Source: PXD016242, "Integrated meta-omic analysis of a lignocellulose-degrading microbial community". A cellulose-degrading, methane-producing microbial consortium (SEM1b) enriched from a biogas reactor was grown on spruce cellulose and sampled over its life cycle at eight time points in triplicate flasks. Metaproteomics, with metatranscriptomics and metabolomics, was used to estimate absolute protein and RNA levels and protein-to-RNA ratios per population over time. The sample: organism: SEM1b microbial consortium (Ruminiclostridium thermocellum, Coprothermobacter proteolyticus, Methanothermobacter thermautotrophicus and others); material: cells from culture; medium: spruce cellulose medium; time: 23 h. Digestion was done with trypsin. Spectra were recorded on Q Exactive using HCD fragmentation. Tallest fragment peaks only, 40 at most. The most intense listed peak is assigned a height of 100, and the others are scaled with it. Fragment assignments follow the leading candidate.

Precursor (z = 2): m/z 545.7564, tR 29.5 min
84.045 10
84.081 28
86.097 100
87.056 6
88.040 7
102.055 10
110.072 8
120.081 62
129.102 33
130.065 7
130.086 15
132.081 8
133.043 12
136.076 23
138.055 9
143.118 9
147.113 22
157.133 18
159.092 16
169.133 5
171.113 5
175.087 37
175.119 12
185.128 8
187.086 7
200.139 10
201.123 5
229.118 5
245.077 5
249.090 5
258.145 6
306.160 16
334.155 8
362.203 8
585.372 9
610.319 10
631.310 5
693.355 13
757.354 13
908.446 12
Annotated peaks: 147.113 y1 +K, 362.203 y3 +SQ, 610.319 y5 +TF, 757.354 y6 +M[Oxidation], 334.155 b2 +FW, 129.102 y1-H2O, 130.086 y1-NH3, 258.145 y2-NH3, 693.355 y6-CH4SO, 306.160 a2, 84.045 Imm-Q-NH3, 84.081 Imm-K-NH3, 120.081 Imm-F, 159.092 Imm-W
Matches:
* FWM[Oxidation]TFSQK: 99%
Mods: oxidation on M3
Formula: C52H71N11O13S
Precursor error: +2.7 ppm
Intensity explained: 43%
Bonds covered: 4 of 7
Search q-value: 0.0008
Measured neutral mass: 1089.498 Da
Order not fixed by the main ion series: F1-W2, T4-F5, S6-Q7